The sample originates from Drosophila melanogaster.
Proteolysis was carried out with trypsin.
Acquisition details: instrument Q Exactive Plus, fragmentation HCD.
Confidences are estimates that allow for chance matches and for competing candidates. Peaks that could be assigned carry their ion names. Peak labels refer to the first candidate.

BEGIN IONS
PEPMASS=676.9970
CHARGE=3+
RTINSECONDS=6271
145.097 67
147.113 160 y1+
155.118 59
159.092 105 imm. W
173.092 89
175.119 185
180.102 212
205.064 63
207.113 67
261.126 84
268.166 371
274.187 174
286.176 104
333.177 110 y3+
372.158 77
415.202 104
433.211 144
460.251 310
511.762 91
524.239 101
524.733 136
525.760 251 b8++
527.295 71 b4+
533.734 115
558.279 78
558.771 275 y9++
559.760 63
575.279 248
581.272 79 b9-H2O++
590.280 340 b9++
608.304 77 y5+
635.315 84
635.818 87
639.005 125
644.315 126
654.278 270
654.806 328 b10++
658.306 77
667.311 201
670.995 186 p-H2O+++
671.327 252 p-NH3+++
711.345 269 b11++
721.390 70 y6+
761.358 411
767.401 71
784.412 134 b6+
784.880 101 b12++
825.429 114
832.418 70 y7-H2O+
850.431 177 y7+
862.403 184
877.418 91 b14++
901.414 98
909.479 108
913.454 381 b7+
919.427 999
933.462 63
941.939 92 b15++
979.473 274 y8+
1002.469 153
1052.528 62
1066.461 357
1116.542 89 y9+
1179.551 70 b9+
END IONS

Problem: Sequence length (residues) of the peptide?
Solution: The peptide is 16 residues long.

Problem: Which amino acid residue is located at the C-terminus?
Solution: That is lysine (K).

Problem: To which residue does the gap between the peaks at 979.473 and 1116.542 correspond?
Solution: Spacing 137.069 -> histidine (H), residue mass 137.059.

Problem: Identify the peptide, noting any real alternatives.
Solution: IRQEWAEHEELFQGEK [confident]
Apparently also in the isolation window: ATLM(+15.99)GTWDGEVR/2 at m/z 676.32, with b2+ (173.092); y1+ (175.119); y2+ (274.187); b3+ (286.176); b4+ (433.211); y4+ (460.251); y5+ (575.279); y6+ (761.358); y7+ (862.403); y8+ (919.427); y9+ (1066.461)